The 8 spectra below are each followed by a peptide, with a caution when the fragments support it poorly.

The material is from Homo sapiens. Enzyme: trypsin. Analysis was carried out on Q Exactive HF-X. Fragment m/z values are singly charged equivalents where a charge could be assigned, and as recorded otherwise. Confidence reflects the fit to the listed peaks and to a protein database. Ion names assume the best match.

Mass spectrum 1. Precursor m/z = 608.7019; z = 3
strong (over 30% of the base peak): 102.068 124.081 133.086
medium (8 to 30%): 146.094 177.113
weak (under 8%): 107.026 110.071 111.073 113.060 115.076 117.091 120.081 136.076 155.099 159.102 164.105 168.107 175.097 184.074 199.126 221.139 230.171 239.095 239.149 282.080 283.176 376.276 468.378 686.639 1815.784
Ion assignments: no assignments
Peptide matches: unidentified

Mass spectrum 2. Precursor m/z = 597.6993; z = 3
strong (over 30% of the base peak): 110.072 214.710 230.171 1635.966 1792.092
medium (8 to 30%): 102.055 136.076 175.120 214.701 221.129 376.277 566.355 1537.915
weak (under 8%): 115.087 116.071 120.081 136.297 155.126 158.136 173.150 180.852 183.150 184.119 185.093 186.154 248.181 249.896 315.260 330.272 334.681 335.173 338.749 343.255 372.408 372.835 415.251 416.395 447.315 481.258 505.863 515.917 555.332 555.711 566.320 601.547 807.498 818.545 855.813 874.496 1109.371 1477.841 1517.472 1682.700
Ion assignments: no assignments
Peptide matches: no reliable match

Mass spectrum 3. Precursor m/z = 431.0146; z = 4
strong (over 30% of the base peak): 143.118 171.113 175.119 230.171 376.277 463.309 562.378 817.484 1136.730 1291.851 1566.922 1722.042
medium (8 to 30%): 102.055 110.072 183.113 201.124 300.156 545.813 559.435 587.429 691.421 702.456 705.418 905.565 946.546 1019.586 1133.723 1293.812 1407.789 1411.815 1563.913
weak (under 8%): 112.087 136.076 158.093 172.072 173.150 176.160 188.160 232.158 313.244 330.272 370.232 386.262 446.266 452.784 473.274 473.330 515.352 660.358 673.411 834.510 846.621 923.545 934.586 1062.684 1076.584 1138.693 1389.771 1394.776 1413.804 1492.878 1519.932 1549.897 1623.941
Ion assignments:
tag ion 230.171
b3 817.484
y1 175.119
a1 559.435
y6 1019.586
b2 702.456
b1 587.429
y5^2 452.784
b4^2 473.274
b5 1076.584
y1-NH3 158.093
immonium R-NH3 112.087
y2-NH3 515.352
Peptide matches:
1. (tmt)-K(tmt)DDQMLK(tmt)R	0.90
Monoisotopic mass: 1720.0274 Da | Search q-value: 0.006 | Source protein: Importin subunit alpha-1 (KPNA2, P52292) | Residues the ladder does not order: L6-K7

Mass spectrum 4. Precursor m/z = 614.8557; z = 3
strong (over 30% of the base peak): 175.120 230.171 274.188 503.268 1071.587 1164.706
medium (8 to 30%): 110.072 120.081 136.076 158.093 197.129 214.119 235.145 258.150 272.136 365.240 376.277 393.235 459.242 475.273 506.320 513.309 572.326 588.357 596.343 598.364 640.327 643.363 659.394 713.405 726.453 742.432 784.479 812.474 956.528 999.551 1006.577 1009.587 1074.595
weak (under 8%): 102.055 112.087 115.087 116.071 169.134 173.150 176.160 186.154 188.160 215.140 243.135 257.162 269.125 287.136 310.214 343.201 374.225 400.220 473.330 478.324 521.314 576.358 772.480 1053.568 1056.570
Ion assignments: no assignments
Peptide matches: unknown

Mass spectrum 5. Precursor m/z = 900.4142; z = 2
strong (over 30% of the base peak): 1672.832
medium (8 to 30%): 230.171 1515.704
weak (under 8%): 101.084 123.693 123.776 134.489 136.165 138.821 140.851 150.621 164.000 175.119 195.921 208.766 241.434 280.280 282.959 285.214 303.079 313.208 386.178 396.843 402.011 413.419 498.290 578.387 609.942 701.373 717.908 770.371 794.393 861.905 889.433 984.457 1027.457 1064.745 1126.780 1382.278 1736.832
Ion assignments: no assignments
Peptide matches: unidentified

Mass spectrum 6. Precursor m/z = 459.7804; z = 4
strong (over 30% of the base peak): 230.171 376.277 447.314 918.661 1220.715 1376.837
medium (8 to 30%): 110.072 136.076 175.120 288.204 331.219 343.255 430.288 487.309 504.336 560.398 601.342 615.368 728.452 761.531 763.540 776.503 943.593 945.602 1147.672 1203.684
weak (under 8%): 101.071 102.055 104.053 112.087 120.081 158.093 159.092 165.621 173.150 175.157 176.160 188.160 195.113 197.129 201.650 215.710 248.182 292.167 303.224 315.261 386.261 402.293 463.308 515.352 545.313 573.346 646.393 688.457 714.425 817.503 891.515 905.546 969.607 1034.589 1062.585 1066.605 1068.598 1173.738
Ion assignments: no assignments
Peptide matches: unassigned

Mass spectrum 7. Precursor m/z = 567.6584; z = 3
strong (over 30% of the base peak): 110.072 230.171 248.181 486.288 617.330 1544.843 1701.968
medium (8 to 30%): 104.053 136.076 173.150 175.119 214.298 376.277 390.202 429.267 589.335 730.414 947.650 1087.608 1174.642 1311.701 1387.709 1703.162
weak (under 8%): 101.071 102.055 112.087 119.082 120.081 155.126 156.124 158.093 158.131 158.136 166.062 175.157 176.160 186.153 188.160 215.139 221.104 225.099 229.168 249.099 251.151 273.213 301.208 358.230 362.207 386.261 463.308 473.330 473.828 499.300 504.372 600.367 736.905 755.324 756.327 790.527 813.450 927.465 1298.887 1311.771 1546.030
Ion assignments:
tag ion 230.171
y1 376.277
b1 390.202
immonium Y 136.076
y5^2 473.828
b4 755.324
a1 362.207
y8 1311.771
Peptide matches:
1. (tmt)-C(cam)YSDAAAK(tmt)K(tmt)	0.25

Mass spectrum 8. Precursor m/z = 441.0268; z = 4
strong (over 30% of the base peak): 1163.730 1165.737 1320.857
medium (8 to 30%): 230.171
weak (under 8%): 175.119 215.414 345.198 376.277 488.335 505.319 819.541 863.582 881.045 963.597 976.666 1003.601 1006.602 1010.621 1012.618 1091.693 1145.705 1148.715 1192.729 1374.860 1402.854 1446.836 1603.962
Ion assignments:
tag ion 230.171
prec^2 881.045
b6 1402.854
y1 175.119
a6 1374.860
Peptide matches:
1. (tmt)-K(tmt)K(tmt)EAEELAR	0.40